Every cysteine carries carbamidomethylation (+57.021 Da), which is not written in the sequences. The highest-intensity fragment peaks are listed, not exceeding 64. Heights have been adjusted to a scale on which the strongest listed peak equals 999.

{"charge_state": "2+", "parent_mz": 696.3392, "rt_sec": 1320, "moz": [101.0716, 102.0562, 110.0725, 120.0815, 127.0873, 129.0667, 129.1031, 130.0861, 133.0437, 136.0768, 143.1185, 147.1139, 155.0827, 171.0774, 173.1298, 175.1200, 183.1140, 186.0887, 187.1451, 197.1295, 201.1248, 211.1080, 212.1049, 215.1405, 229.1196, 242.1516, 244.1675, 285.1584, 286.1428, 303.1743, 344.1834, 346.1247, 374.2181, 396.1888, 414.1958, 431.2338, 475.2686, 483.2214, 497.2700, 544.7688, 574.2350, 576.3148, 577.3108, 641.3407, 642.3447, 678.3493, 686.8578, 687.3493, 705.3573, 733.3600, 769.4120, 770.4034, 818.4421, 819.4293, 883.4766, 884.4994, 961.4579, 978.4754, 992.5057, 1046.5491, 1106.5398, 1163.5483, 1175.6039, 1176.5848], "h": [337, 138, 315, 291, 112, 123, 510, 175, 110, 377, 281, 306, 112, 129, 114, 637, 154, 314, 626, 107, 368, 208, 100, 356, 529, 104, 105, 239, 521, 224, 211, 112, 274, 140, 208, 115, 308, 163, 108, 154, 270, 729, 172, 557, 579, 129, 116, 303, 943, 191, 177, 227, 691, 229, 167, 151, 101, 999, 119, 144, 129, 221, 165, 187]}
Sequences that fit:
- [+27.9949]-TVGQCLETTAQR (85%)
Molecular formula: C55H94N18O22S
Monoisotopic mass: 1390.6511 Da
Matched intensity: 53%
Bond coverage: 10 of 11
Source protein: Medium-chain acyl-CoA ligase ACSF2, mitochondrial (ACSF2, Q96CM8)
Measured neutral mass: 1390.664 Da
Residues whose order the peaks leave open: T1-V2
Ions assigned:
101.0716,imm Q
102.0562,a1
133.0437,imm C(cam)
175.1200,y1
186.0887,internal GQ
201.1248,a2
211.1080,b2-H2O
229.1196,b2
285.1584,internal VGQ
286.1428,b3
303.1743,y2
344.1834,y6-H2O++
374.2181,y3
396.1888,b4-H2O
414.1958,b4
475.2686,y4
544.7688,y9-H2O++
574.2350,b5
576.3148,y5
687.3493,y6-H2O
705.3573,y6
818.4421,y7
961.4579,y8-NH3
978.4754,y8
1106.5398,y9
1163.5483,y10

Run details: This one is from Homo sapiens. Conditions of this sample: material: kidney biopsy, formalin-fixed paraffin-embedded; clinical group: focal segmental glomerulosclerosis (children). Proteins were proteolysed with trypsin. Acquisition details: instrument Q Exactive HF, fragmentation HCD.